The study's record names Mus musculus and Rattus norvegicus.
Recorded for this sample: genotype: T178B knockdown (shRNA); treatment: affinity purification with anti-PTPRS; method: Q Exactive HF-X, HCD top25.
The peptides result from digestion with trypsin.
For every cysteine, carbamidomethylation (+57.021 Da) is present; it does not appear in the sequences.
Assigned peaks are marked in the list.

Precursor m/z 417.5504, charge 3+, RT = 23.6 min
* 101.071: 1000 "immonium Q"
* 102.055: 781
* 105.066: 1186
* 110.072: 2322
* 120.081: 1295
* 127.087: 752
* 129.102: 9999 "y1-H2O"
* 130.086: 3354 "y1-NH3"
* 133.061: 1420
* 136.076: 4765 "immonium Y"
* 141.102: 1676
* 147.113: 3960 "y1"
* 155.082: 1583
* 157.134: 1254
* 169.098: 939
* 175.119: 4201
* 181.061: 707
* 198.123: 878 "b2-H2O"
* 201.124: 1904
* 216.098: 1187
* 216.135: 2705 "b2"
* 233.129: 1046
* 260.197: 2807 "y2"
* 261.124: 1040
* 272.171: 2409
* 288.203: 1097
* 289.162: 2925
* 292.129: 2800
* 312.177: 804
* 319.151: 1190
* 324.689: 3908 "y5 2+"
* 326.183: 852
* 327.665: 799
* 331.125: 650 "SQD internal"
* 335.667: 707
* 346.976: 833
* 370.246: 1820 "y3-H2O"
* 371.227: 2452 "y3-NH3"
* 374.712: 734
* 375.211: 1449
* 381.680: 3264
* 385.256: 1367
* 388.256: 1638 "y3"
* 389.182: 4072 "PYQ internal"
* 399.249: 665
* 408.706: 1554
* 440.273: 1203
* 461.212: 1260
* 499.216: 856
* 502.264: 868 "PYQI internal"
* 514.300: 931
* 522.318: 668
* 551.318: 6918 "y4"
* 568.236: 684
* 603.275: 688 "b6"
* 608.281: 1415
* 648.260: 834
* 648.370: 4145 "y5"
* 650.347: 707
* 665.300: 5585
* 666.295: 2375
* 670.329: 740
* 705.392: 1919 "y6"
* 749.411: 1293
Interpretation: SKSQDGPYQIK (0.99)
Modified residues: none
Formula: C54H87N15O19
Monoisotopic mass: 1249.6303 Da
Cleavages seen: 7 of 10
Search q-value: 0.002
Observed mass: 1249.629 Da